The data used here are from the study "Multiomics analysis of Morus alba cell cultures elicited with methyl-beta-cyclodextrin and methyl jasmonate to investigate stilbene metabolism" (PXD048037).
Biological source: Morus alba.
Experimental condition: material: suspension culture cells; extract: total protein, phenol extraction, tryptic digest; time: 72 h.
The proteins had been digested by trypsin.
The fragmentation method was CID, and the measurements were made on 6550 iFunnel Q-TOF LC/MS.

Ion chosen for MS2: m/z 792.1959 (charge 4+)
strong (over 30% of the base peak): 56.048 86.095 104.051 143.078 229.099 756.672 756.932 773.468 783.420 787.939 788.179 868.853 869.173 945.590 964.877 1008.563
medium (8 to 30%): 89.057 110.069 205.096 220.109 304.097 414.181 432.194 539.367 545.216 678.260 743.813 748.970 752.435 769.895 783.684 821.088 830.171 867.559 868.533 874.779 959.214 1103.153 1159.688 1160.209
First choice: AAMGTMDGIIDTVSAVHPLLPLIGLLKPHGK
Conf.: possible, 60%
Close rivals: none
Neutral mass: 3164.754 Da
Identified fragments:
104.05 M immonium
787.94 prec-NH3++++
86.10 L/I immonium
1008.56 y29+++
756.67 y29++++
773.47 y22+++
964.88 y28+++
945.59 y18++
432.19 b5
1159.69 y22++
110.07 H immonium
830.17 y24+++
414.18 b5-H2O
545.22 b6-H2O
1103.15 y21++
304.10 int(MDG)
678.26 b7